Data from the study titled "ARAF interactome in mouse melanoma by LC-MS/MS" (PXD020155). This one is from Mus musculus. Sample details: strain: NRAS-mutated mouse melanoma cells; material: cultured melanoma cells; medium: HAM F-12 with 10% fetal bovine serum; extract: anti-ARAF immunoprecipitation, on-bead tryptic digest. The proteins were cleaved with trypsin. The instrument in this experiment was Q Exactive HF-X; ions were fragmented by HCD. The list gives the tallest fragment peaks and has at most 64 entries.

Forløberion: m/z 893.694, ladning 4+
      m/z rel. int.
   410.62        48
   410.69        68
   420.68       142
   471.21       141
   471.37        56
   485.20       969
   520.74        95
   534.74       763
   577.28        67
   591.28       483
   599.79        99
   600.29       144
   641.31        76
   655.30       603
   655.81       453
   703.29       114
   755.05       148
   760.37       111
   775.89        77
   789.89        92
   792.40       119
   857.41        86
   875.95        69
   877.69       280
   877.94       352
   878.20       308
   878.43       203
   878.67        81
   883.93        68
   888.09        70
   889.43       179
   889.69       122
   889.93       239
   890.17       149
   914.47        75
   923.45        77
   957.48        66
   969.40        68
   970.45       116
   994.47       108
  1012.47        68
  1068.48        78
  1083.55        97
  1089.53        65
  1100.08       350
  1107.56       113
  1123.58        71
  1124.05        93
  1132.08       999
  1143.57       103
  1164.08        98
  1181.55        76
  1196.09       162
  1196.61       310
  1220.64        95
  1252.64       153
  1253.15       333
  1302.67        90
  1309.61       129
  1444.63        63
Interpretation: REDQSSHEVLQPLLSSSEGRPFRLGTGANM[Oxidation]EK
Confidence in the match: 90%
Could also be: none in contention
Modified residues: oxidation on M30
Theoretical neutral mass: 3570.7485 Da
Bond coverage: 8 of 31
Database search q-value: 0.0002
Protein's organism: Mus musculus
Observed mass: 3570.747 Da
Labelled peaks:
b7++ 420.68
b8++ 485.20
b9++ 534.74
b10++ 591.28
b11++ 655.30
b6 703.29
y21+++ 755.05
b13++ 760.37
precursor-NH3++++ 889.43
precursor-NH3++++ M+1 889.69
precursor-NH3++++ M+2 889.93
b8 969.40
b9 1068.48
y20++ 1083.55
y21-CH4SO++ 1100.08
y21-NH3++ 1123.58
y21++ 1132.08
b10 1181.55
y22++ 1196.09
y23-CH4SO++ 1220.64
y23++ 1252.64
b11 1309.61